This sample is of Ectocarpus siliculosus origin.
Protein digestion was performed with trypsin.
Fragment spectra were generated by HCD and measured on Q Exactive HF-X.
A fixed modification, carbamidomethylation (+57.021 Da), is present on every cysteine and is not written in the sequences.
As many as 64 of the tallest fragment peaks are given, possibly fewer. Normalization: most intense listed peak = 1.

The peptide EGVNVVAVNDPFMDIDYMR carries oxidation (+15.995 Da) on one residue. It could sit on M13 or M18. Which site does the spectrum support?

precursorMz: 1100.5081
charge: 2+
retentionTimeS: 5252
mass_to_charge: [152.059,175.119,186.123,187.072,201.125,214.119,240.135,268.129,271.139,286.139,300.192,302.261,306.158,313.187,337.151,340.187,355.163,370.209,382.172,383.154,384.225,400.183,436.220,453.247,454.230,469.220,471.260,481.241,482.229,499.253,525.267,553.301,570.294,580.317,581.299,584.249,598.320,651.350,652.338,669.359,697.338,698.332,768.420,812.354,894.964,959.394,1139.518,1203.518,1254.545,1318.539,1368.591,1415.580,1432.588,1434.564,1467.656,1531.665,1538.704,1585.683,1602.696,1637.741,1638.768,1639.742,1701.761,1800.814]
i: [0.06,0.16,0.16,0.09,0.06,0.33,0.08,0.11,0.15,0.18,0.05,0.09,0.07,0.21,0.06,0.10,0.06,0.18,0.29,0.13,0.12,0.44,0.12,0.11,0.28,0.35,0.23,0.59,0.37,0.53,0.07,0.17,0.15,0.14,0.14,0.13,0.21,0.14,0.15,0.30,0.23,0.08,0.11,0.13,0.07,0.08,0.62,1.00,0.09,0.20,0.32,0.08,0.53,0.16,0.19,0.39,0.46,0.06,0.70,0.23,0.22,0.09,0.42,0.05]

So it is M13: EGVNVVAVNDPFM(ox)DIDYMR. Supporting ion data: y3 at 469.220, y5 at 697.338 and y6 at 812.354. Fit: M13, not M18.

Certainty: 0.99
Peak annotations:
y1: 175.12
internal VN-28: 186.12
b2: 187.07
internal VN: 214.12
b3-18: 268.13
internal GVN: 271.14
b3: 286.14
y2: 306.16
internal VNV: 313.19
internal GVNV: 370.21
b4-18: 382.17
b4-17: 383.15
internal NVVA: 384.23
b4: 400.18
y3: 469.22
b5-18: 481.24
b5-17: 482.23
b5: 499.25
b6-18: 580.32
b6-17: 581.30
y4: 584.25
b6: 598.32
b7-18: 651.35
b7-17: 652.34
b7: 669.36
y5: 697.34
b8: 768.42
y6: 812.35
y7: 959.39
y9-64: 1139.52
y9: 1203.52
y10-64: 1254.55
y10: 1318.54
y11-64: 1368.59
y11-17: 1415.58
y11: 1432.59
y12-64: 1467.66
y12: 1531.67
y13-17: 1585.68
y13: 1602.70
y14: 1701.76
y15: 1800.81